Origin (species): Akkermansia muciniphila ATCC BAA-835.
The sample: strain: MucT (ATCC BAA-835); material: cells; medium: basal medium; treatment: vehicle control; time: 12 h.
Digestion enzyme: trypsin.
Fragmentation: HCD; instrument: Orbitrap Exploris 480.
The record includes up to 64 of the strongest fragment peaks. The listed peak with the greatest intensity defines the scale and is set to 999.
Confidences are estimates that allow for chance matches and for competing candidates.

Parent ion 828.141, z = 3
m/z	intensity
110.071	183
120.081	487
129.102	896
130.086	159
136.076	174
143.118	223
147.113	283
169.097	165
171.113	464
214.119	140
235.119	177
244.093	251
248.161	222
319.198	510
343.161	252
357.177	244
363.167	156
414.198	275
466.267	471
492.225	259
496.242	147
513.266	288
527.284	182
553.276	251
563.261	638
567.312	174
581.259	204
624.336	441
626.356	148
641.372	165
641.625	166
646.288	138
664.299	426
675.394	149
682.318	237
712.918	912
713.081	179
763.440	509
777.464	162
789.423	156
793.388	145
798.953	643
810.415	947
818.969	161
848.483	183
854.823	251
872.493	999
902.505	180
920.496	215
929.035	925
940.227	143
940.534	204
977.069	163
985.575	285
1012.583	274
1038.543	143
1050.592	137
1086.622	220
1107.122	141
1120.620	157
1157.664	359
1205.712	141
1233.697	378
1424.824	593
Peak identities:
y17++: 872.49
y18++: 929.04
y14++: 712.92
y1-H2O: 129.10
y16++: 798.95
y14: 1424.82
y15++: 763.44
Imm-F: 120.08
b2: 171.11
y11: 1157.66
b5: 513.27
y19++: 985.58
y1: 147.11
int. AVNE: 414.20
int. VNE: 343.16
int. NE: 244.09
int. NEI: 357.18
a2: 143.12
y10: 1086.62
y8: 902.51
int. PA: 169.10
y19-NH3++: 977.07
y1-NH3: 130.09
y7: 789.42
b6: 626.36
b5-NH3: 496.24
y21++: 1107.12
int. VN: 214.12
Possible identities:
* VAVNEILFATPAVAAIIREGATQK (98%)
Mods: none
Elemental formula: C112H188N30O33
Calculated mass: 2481.3955 Da
Bonds covered: 13 of 23
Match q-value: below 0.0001
Species: Akkermansia muciniphila
Precursor neutral mass: 2481.401 Da
Residues the ladder does not order: V1-A2, N4-E5, P11-V13, A15-I16, R18-Q23